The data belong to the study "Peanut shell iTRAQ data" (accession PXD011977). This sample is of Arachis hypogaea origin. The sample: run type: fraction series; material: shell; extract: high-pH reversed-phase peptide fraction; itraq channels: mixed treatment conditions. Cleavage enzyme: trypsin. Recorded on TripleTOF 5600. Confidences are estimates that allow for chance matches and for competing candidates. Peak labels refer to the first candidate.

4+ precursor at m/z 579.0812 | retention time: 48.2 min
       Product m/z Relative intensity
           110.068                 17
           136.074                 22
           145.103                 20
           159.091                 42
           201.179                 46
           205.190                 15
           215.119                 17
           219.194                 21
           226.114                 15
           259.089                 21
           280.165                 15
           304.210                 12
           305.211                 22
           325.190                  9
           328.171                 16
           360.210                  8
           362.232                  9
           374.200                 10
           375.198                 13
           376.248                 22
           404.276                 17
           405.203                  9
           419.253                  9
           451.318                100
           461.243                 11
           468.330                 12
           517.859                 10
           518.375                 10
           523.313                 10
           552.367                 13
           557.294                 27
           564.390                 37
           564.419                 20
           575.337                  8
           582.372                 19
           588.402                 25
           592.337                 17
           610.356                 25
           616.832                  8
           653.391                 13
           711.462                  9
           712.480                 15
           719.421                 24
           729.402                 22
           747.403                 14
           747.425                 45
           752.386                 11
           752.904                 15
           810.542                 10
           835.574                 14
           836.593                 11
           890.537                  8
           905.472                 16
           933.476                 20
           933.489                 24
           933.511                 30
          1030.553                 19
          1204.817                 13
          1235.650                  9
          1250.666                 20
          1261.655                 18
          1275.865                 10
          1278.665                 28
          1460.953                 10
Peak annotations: 451.318 [y1] | 711.462 [y3] | 810.542 [y4] | 376.248 [b1] | 523.313 [b2] | 610.356 [b3] | 747.403 [b4] | 933.489 [b5] | 1030.553 [b6] | 1278.665 [b8] | 752.386 [b10 2+] | 592.337 [b3-H2O] | 729.402 [b4-H2O] | 557.294 [b7-H2O 2+] | 1250.666 [a8] | 159.091 [W immonium] | 305.211 [whole tag]
Candidate peptides:
  [+304.2054]-AFSHWPTFPQVFIK[+304.2054]: high
Modifications: an iTRAQ 8-plex tag on the N-terminus and an iTRAQ 8-plex tag on K14 | Molecular formula: C100[13C]14H165N25[15N]2O24 | Calculated mass: 2312.2931 Da | Intensity explained: 35% | Bonds covered: 10 of 13 | From protein: Glutaredoxin (Q1PCR8) | Residues: 74-87 | Organism: Arachis hypogaea | Measured neutral mass: 2312.296 Da | Order not shown by the fragments: T7-F8, P9-Q10, F12-I13